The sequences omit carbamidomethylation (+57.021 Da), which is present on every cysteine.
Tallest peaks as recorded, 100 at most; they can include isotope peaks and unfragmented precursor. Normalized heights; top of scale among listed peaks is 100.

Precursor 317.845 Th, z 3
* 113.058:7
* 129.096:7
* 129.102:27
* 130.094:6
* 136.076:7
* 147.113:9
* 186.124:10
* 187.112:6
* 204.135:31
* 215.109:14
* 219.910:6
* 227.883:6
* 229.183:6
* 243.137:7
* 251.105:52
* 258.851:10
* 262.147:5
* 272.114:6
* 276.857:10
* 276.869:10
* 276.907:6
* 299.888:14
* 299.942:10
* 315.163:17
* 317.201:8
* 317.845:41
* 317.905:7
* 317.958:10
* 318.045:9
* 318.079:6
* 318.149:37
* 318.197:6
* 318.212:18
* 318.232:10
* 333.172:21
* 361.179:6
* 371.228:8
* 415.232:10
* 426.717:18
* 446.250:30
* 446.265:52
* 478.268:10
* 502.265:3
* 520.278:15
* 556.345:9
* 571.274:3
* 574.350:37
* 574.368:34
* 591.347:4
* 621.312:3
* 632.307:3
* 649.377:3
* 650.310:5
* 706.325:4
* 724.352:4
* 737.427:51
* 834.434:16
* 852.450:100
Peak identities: y7 852.450 | y4 446.265 | y6 737.427 | p+++ 317.845 | y5 574.350 | y2 204.135 | y1-H2O 129.102 | y3 333.172 | y3-H2O 315.163 | y7-H2O 834.434 | DYKL internal 520.278 | y2-H2O 186.124 | y1 147.113 | y5-H2O 556.345 | KLE internal 371.228 | LE internal 243.137 | imm. Y 136.076
ID: VDYKLEGK
Probability correct: 0.99
Molecular formula: C43H70N10O14 | Calculated monoisotopic mass: 950.5073 Da | Explained intensity: 52% | Observed mass: 950.513 Da | Stretches of unproven order: none

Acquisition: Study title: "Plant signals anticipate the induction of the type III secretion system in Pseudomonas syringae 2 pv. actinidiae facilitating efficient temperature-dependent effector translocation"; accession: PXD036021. Origin (species): Pseudomonas syringae. The digestion used trypsin. Measured on TripleTOF 5600.